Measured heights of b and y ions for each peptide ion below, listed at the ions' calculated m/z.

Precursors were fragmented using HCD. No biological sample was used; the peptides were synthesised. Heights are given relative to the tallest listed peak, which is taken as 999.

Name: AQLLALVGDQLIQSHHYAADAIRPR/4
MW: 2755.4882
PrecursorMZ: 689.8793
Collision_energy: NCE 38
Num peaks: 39
175.12 80 y1
200.10 999 b2
272.17 160 y2
306.70 110 y5 2+
313.19 430 b3
399.73 20 y7 2+
426.27 50 b4
428.27 30 y3
435.25 30 y8 2+
497.31 50 b5
516.78 60 y9 2+
541.36 20 y4
545.62 30 y14 3+
583.32 20 y15 3+
585.31 160 y10 2+
610.39 20 b6
612.39 320 y5
626.00 20 y16 3+
653.84 130 y11 2+
664.35 10 y17 3+
683.35 30 y18 3+
697.36 230 y12 2+
716.38 40 y19 3+
727.42 40 y6
761.39 280 y13 2+
798.46 60 y7
817.93 340 y14 2+
869.50 70 y8
874.47 160 y15 2+
938.50 150 y16 2+
996.01 60 y17 2+
1024.52 380 y18 2+
1032.56 70 y9
1074.06 160 y19 2+
1130.60 30 y20 2+
1166.12 40 y21 2+
1169.62 40 y10
1306.68 10 y11
1393.71 20 y12

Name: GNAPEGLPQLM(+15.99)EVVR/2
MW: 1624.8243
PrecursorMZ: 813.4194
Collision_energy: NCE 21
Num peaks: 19
172.07 30 b2
175.12 45 y1
243.11 45 b3
274.19 30 y2
469.20 30 b5
494.27 15 y8 2+
502.30 15 y4
526.23 15 b6
639.31 333 b7
649.33 30 y5
692.37 999 y12 2+
727.89 227 y13 2+
762.42 30 y6
987.53 651 y8
1100.61 30 y9
1157.63 61 y10
1286.68 15 y11
1383.73 61 y12
1451.72 15 b14

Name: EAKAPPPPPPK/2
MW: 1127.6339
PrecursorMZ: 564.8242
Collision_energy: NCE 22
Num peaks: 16
244.17 10 y2
297.67 10 b6 2+
329.18 210 b3
341.22 60 y3
394.72 20 b8 2+
400.22 579 b4
400.74 10 y8 2+
438.27 20 y4
464.78 190 y9 2+
497.27 20 b5
500.30 230 y10 2+
535.32 100 y5
632.38 70 y6
729.43 999 y7
788.43 20 b8
800.47 310 y8

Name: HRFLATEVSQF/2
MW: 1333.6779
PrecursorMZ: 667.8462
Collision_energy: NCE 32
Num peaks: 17
166.09 250 y1
294.14 80 y2
313.18 30 b5 2+
363.71 100 b6 2+
381.18 70 y3
428.23 619 b7 2+
441.24 30 b3
477.76 270 b8 2+
521.28 140 b9 2+
554.32 110 b4
585.31 90 b10 2+
625.36 110 b5
726.40 110 b6
855.45 999 b7
954.52 410 b8
1041.55 170 b9
1169.61 40 b10

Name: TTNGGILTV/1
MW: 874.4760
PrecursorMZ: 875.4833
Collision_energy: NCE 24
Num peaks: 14
203.10 10 b2
219.13 40 y2
317.15 20 b3
332.22 50 y3
374.17 30 b4
431.19 180 b5
445.30 60 y4
502.32 40 y5
544.27 999 b6
559.34 110 y6
657.36 769 b7
673.39 170 y7
758.40 639 b8
774.44 20 y8

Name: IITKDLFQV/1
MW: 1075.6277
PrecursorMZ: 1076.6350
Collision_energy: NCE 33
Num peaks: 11
227.18 310 b2
246.14 30 y2
328.22 150 b3
393.21 60 y3
456.32 80 b4
571.34 999 b5
684.43 440 b6
749.42 130 y6
831.50 160 b7
850.47 100 y7
959.56 70 b8

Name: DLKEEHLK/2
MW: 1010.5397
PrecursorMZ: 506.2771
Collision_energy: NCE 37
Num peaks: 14
147.11 826 y1
229.12 115 b2
260.20 461 y2
376.68 230 b6 2+
392.22 519 y6 2+
397.26 403 y3
448.76 230 y7 2+
486.26 135 b4
526.30 211 y4
615.30 173 b5
655.34 999 y5
752.36 423 b6
783.44 788 y6
865.44 96 b7

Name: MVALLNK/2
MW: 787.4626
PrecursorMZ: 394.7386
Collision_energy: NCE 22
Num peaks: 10
147.11 20 y1
231.12 240 b2
261.16 60 y2
302.15 50 b3
329.22 10 y6 2+
374.24 70 y3
415.24 10 b4
487.32 90 y4
558.36 999 y5
657.43 290 y6